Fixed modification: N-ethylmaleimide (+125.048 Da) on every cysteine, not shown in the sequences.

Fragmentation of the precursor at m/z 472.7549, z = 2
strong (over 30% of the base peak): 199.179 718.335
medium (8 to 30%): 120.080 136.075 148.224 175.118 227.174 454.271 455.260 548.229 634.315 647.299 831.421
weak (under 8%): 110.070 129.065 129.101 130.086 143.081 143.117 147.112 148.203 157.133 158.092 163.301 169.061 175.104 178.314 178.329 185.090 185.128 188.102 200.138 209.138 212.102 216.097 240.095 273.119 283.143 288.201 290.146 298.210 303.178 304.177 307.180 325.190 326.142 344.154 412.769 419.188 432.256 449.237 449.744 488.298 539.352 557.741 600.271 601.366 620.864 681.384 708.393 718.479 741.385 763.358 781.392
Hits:
1. LLAVEEDR (99%)
Modified residues: none | Formula: C40H69N11O15 | Error: -2.3 ppm | Matched intensity: 57% | Order taken from the database: none
Matched peaks: 157.133 = int(LA-CO); 158.092 = y1-NH3; 175.118 = y1; 185.128 = int(LA); 199.179 = a2; 227.174 = b2; 273.119 = y2-NH3; 290.146 = y2; 298.210 = b3; 419.188 = y3; 548.229 = y4; 647.299 = y5; 718.335 = y6; 831.421 = y7

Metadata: The study's record names Yarrowia lipolytica and Rhodotorula toruloides. Peptides were generated by digestion with trypsin. Fragmented by HCD.